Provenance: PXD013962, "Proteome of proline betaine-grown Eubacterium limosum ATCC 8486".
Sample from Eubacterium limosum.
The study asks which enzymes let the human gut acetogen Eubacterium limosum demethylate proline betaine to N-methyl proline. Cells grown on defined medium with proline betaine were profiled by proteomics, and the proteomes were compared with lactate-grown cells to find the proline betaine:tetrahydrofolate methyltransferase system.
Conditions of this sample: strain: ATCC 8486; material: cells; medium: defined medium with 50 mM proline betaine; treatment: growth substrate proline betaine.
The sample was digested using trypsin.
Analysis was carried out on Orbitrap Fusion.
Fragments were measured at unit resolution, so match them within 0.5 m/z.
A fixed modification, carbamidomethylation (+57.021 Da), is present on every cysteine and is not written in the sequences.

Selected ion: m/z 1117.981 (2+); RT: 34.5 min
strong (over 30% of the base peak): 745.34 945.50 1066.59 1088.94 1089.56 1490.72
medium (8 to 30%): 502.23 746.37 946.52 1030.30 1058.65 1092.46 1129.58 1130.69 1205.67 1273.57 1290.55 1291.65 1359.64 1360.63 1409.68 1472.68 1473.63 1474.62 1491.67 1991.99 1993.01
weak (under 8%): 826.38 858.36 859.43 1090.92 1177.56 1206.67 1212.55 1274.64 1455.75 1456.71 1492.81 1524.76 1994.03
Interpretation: LCNYCDGFFISIPCEDPK
Confidence in the match: good, 90%
Other possibilities: none close
Elemental formula: C98H143N23O31S3 | Calculated monoisotopic mass: 2233.9482 Da | Share of listed intensity explained: 56% | Cleavages seen: 8 of 17 | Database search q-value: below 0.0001 | Precursor neutral mass: 2233.947 Da | Order taken from the database: L1-C5, G7-F8, P13-D16, P17-K18
Interpreted peaks:
mz,ion
745.34,y6
746.37,y6 13C
826.38,b6
858.36,y7
859.43,y7 13C
945.50,y8
946.52,y8 13C
1030.30,b8
1058.65,y9
1177.56,b9
1205.67,y10
1206.67,y10 13C
1273.57,b10-17
1274.64,b10-17 13C
1290.55,b10
1291.65,b10 13C
1359.64,b11-18
1409.68,y12
1472.68,b12-18
1490.72,b12
1491.67,b12 13C
1524.76,y13
1991.99,b16
1993.01,b16 13C